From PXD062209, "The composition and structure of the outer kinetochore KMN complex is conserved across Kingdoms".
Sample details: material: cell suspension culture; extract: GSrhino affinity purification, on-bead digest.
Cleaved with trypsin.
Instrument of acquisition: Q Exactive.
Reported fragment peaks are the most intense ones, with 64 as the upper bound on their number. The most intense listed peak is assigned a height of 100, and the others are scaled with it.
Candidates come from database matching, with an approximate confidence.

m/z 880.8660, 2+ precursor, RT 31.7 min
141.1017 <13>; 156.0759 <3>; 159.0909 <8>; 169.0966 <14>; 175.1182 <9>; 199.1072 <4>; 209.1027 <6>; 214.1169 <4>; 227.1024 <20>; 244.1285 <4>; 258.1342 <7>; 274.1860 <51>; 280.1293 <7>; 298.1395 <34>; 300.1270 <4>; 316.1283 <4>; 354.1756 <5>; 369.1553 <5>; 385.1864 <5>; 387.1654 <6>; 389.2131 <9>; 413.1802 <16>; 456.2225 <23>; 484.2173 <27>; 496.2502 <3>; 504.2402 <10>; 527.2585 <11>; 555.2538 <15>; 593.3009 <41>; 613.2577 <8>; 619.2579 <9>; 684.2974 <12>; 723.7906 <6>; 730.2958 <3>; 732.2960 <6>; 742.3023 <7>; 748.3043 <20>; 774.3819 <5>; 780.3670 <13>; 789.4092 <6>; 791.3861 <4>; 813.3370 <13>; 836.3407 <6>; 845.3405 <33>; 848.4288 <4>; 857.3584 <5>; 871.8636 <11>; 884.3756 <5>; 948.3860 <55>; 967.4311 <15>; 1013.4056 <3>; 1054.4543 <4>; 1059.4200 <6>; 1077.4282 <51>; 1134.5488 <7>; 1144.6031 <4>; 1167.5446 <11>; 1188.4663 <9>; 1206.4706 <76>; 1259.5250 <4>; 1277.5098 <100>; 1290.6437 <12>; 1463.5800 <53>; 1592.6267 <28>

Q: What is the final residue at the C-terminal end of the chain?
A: Arginine [R].

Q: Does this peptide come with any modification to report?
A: No reportable modification.

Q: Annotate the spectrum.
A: y1 +R = 175.12; y2 +V = 274.19; y3 +D = 389.21; y4 +D = 504.24; y6 +ED = 748.30; y8 +AE = 948.39; y9 +E = 1077.43; y10 +E = 1206.47; y11 +A = 1277.51; y12 +W = 1463.58; y12++ = 732.30; y13 +E = 1592.63; y14++ +P = 845.34; b2 +AP = 169.10; b3 +E = 298.14; b4 +W = 484.22; b5 +A = 555.25; b6 +E = 684.30; b7 +E = 813.34; b8 +A = 884.38; y6-H2O = 730.30; y9-H2O = 1059.42; y10-H2O = 1188.47; y14-H2O++ = 836.34; b3-H2O = 280.13; a2 = 141.10; a4 = 456.22; a5 = 527.26; prec-H2O++ = 871.86; int PE-CO = 199.11; int PE = 227.10; int EW = 316.13; int EWA-H2O = 369.16; int EWA = 387.17; int PEW = 413.18; int PEWAE = 613.26; int PEWAEE = 742.30; imm(W) = 159.09

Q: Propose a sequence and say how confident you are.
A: APEWAEEAEEDDDVR - high

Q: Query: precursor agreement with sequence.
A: The deviation from the calculated m/z of 880.8659 is +0.1 ppm.